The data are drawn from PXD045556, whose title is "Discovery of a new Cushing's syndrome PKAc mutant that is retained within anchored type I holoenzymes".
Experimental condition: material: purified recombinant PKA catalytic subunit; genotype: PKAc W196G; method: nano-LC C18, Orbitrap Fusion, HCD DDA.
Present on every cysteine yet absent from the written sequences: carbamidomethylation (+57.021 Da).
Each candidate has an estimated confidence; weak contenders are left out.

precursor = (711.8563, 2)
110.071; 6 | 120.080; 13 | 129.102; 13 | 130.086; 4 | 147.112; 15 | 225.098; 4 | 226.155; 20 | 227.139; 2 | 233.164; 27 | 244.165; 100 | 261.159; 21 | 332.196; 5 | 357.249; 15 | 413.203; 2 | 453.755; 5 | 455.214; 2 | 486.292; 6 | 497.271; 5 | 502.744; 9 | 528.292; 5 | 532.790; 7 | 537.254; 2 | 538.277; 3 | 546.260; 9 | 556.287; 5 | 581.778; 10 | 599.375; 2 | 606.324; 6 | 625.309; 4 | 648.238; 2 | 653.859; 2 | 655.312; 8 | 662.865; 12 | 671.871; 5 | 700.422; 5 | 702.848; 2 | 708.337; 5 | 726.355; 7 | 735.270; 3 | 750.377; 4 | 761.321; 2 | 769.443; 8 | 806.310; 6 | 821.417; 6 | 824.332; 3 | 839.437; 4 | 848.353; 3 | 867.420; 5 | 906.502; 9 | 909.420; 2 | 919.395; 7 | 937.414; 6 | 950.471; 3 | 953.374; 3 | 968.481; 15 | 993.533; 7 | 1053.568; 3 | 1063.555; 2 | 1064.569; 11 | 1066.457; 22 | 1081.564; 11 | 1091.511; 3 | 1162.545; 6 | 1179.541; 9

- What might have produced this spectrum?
  LFASHS[Phospho]TIELPK
P(correct): 98%

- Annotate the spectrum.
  {"244.17": "y2", "233.16": "a2", "1066.46": "b9", "261.16": "b2", "226.16": "y2-H2O", "147.11": "y1", "357.25": "y3", "968.48": "b9-H3PO4", "120.08": "immonium F", "129.10": "y1-H2O", "662.87": "prec-H3PO4 2+", "1081.56": "b10-H3PO4", "1064.57": "y10-H3PO4", "581.78": "y10 2+", "546.26": "y9 2+", "906.50": "y8-H3PO4", "1179.54": "b10", "502.74": "y8 2+", "655.31": "y11 2+", "769.44": "y7-H3PO4", "532.79": "y10-H3PO4 2+", "993.53": "y9-H3PO4", "726.36": "b7-H3PO4", "606.32": "y11-H3PO4 2+", "486.29": "y4", "937.41": "b8", "110.07": "immonium H", "1162.55": "y10", "867.42": "y7", "528.29": "a5", "332.20": "b3", "700.42": "y6", "556.29": "b5", "453.76": "y8-H3PO4 2+", "497.27": "y9-H3PO4 2+", "225.10": "int. SH", "625.31": "b6-H3PO4", "130.09": "y1-NH3", "839.44": "b8-H3PO4", "538.28": "b5-H2O", "824.33": "b7", "1091.51": "y9", "909.42": "a8", "537.25": "y9-H2O 2+", "227.14": "y2-NH3", "702.85": "prec-H2O 2+", "599.38": "y5"}

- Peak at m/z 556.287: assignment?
  It is b5 at m/z 556.287: the first 5 residues (LFASH), charge 1+.

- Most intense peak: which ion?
  The m/z 244.165 peak is y2, meaning the last 2 residues (PK), charge 1+.